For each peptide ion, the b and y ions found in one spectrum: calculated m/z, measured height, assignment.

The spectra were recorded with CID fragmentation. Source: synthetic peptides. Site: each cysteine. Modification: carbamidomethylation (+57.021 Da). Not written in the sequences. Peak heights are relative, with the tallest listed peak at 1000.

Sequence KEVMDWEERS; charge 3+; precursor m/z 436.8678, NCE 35
179.1103[1] = b3++
196.1004[10] = y3++
244.6305[10] = b4++
258.1448[19] = b2
260.6217[97] = y4++
262.1510[78] = y2
302.1440[93] = b5++
353.6614[395] = y5++
357.2133[199] = b3
391.1936[1000] = y3
395.1836[470] = b6++
411.1748[86] = y6++
459.7049[825] = b7++
476.6951[50] = y7++
488.2537[177] = b4
520.2361[670] = y4
524.2262[50] = b8++
526.2293[36] = y8++
590.7506[471] = y9++
602.2768[281] = b9++
603.2807[480] = b5
706.3155[46] = y5
789.3600[196] = b6
821.3424[17] = y6
918.4026[8] = b7

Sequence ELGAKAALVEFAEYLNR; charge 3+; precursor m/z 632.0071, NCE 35
243.1339[14] = b2
250.1474[1] = b5++
283.1583[3] = y4++
285.6659[1] = b6++
289.1619[323] = y2
300.1554[5] = b3
371.1925[10] = b4
377.7265[6] = b8++
383.1981[31] = y6++
402.2459[392] = y3
427.2607[39] = b9++
456.7323[222] = y7++
499.2875[24] = b5
521.2536[88] = y8++
565.3093[1000] = y4
565.3162[1000] = b11++
570.7878[60] = y9++
600.8348[403] = b12++
627.3299[1] = y10++
641.3617[27] = b7
662.8484[6] = y11++
665.3561[404] = b13++
694.3519[718] = y5
698.3670[10] = y12++
754.4457[130] = b8
762.4145[9] = y13++
765.3890[425] = y6
797.9330[7] = y14++
853.5142[186] = b9
860.4512[103] = b16++
912.4574[195] = y7
982.5568[266] = b10
1041.5000[70] = y8
1129.6252[44] = b11
1140.5684[3] = y9
1200.6624[15] = b12
1253.6525[1] = y10
1329.7048[11] = b13
1492.7682[4] = b14

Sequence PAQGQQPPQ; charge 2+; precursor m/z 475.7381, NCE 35
147.0764[5] = y1
169.0972[3] = b2
244.1292[78] = y2
297.1557[43] = b3
341.1819[1000] = y3
354.1772[21] = b4
469.2405[38] = y4
482.2358[67] = b5
597.2991[4] = y5
610.2944[943] = b6
654.3206[28] = y6
707.3471[29] = b7
782.3792[2] = y7
804.3999[3] = b8
853.4163[1] = y8

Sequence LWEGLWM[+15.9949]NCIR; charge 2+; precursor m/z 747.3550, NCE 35
288.2030[44] = y2
300.1707[272] = b2
355.1596[3] = y5++
429.2133[108] = b3
448.1993[133] = y6++
448.2337[133] = y3
486.2347[74] = b4
504.7413[10] = y7++
533.2521[6] = y8++
562.2766[321] = y4
597.7734[302] = y9++
599.3188[227] = b5
690.8130[163] = y10++
709.3120[386] = y5
785.3981[128] = b6
895.3913[1000] = y6
932.4335[123] = b7
1008.4753[98] = y7
1046.4764[39] = b8
1065.4968[778] = y8
1194.5394[612] = y9
1206.5071[40] = b9
1319.5912[145] = b10
1380.6188[3] = y10

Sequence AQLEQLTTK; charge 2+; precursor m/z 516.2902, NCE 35
147.1128[1] = y1
200.1030[325] = b2
248.1605[47] = y2
313.1870[114] = b3
349.2082[99] = y3
416.7424[23] = y7++
442.2296[52] = b4
462.2922[60] = y4
480.7717[59] = y8++
570.2882[29] = b5
590.3508[114] = y5
683.3723[68] = b6
719.3934[396] = y6
784.4199[40] = b7
832.4775[1000] = y7
885.4677[19] = b8
960.5360[1] = y8